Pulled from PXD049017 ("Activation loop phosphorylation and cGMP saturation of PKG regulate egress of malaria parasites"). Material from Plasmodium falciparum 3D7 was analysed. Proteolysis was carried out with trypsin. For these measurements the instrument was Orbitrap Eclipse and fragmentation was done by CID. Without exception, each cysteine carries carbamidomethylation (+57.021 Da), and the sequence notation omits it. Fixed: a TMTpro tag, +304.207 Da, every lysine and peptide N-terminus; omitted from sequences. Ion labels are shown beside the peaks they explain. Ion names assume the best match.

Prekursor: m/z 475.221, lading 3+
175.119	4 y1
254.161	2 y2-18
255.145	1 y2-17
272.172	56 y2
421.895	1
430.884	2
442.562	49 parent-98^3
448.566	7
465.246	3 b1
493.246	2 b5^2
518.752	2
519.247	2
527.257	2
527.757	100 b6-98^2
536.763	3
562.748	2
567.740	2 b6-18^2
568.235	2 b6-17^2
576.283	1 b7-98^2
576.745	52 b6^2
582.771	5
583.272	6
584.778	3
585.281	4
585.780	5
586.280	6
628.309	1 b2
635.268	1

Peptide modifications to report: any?
Yes, namely phosphorylation on S6.

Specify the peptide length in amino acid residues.
A total of 8 residues.

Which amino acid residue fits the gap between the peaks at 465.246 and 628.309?
It works out to 163.063, which fits tyrosine (Y) (residue mass 163.063).

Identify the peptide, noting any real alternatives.
CYSNRS[Phospho]PR (very strong, 98%)

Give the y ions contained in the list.
y1 and y2.

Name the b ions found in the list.
b1, b2, b5 and b6.

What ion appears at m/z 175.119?
m/z 175.119 is assigned as y1, that is, the last residue (R), charge 1+.

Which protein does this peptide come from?
RNA-binding protein, putative (PF3D7_1004400, Q8IJZ3), residues 132 to 139.